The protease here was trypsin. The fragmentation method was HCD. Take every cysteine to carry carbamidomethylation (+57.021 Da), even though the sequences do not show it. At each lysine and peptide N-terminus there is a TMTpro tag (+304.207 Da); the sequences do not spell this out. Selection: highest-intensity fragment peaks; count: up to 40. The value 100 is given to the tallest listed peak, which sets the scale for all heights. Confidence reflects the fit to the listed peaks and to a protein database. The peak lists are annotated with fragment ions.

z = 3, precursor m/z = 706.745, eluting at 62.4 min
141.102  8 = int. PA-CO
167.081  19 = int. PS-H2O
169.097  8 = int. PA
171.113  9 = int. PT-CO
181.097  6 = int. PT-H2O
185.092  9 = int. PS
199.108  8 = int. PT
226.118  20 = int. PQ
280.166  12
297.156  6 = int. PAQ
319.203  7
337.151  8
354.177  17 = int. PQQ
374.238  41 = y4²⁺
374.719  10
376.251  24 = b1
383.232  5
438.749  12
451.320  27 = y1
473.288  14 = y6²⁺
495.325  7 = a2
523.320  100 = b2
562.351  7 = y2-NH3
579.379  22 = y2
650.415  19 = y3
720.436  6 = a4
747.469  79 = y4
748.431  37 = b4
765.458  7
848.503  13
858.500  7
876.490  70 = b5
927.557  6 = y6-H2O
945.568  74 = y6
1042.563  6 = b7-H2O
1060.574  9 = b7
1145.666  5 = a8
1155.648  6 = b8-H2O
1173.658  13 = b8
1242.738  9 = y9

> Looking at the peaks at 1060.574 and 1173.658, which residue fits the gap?
Observed 113.084, residue mass 113.084, matched to leucine or isoleucine (L/I).

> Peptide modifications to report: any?
No, there is none to report.

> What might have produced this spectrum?
AFPQQPSLPTPAQK (secure)

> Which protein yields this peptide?
Synaptojanin-1 (Synj1, Q8CHC4), residues 1243 to 1256.

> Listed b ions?
b1, b2, b4, b5, b7 and b8.

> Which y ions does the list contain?
y1, y2, y3, y4, y6 and y9.

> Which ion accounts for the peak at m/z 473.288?
m/z: 473.288 | Ion: y6²⁺ | Description: the last 6 residues (PTPAQK), charge 2+